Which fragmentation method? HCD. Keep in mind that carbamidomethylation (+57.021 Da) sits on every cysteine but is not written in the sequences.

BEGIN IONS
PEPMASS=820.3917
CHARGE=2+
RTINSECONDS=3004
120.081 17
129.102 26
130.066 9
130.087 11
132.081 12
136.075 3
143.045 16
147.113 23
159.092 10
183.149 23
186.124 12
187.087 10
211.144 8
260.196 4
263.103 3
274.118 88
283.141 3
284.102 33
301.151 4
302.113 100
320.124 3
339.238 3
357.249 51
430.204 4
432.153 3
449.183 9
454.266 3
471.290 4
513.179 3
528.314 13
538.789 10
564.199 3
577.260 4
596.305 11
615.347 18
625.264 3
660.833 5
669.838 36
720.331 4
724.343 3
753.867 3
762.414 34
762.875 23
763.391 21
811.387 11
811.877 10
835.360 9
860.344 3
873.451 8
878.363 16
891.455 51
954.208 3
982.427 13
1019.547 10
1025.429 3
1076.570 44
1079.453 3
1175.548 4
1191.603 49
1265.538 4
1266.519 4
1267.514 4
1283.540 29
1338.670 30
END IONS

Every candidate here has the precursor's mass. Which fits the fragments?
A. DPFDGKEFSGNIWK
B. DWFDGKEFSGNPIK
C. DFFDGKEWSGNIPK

B = DWFDGKEFSGNPIK. Ion matches (b and y): 2 for A, 21 for B and 9 for C.

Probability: 0.99
Explained peaks: 120.081 imm F, 129.102 y1-H2O, 130.087 y1-NH3, 147.113 y1, 159.092 imm W, 183.149 internal-PI-CO, 186.124 internal-GK, 211.144 internal-PI, 260.196 y2, 263.103 internal-FD, 274.118 a2, 284.102 b2-H2O, 301.151 internal-DGK, 302.113 b2, 320.124 internal-FDG, 339.238 y3-H2O, 357.249 y3, 449.183 b3, 454.266 y4-NH3, 471.290 y4, 528.314 y5, 538.789 y10²⁺, 596.305 y11²⁺, 615.347 y6, 660.833 y12-H2O²⁺, 669.838 y12²⁺, 753.867 y13-H2O²⁺, 762.414 y7, 762.875 y13²⁺, 811.387 prec-H2O²⁺, 811.877 prec-NH3²⁺, 860.344 b7-H2O, 873.451 y8-H2O, 878.363 b7, 891.455 y8, 1019.547 y9, 1025.429 b8, 1076.570 y10, 1191.603 y11, 1265.538 b11-H2O, 1266.519 b11-NH3, 1267.514 b11-NH3+i, 1283.540 b11, 1338.670 y12